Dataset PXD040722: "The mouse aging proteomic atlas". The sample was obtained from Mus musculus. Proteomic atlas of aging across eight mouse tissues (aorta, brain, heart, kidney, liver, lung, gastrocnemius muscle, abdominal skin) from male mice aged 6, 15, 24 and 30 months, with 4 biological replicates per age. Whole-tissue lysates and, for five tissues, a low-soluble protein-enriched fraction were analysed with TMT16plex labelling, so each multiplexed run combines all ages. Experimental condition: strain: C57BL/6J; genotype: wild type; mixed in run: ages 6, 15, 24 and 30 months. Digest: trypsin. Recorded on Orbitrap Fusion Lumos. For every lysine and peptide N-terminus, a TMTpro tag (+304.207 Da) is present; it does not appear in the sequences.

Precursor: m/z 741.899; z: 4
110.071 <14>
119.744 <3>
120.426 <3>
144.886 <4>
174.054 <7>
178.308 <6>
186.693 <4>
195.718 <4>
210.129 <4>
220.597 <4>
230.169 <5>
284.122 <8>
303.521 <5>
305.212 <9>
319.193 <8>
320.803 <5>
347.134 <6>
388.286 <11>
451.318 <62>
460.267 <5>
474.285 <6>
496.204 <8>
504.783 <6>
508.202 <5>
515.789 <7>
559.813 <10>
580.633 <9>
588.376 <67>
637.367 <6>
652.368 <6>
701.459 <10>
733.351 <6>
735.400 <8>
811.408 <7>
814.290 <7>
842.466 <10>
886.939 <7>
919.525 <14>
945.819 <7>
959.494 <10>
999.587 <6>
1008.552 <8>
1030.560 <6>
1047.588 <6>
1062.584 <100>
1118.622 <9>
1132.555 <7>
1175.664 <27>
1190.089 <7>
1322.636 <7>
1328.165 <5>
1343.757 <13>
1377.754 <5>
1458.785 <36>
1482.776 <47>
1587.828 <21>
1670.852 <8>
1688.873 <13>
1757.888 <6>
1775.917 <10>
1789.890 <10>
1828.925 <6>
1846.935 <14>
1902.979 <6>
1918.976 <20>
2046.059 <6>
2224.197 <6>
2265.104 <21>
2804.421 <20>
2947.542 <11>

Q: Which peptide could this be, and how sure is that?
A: RFPLEDIPADETSAAQW[Dioxidation]LHK
Chance of being right: 0.90

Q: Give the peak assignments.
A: 110.07 [immonium H] | 284.12 [PAD internal] | 305.21 [whole tag] | 347.13 [QW[Dioxidation] internal] | 451.32 [y1] | 460.27 [y4++] | 474.29 [b5++] | 559.81 [y6++] | 588.38 [y2] | 701.46 [y3] | 811.41 [y11++] | 886.94 [y13-NH3++] | 919.53 [y4] | 959.49 [b15++] | 1030.56 [y5-NH3] | 1047.59 [y5] | 1062.58 [b6] | 1118.62 [y6] | 1132.56 [b17++] | 1175.66 [b7] | 1343.76 [b9] | 1458.79 [b10] | 1482.78 [p++] | 1587.83 [b11] | 1670.85 [b12-H2O] | 1688.87 [b12] | 1757.89 [b13-H2O] | 1775.92 [b13] | 1789.89 [y13] | 1828.93 [b14-H2O] | 1846.94 [b14] | 1902.98 [y14]

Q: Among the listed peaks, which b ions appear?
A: b5, b6, b7, b9, b10, b11, b12, b13, b14, b15 and b17.

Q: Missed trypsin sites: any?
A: No cut occurred after R1, so the count is 1.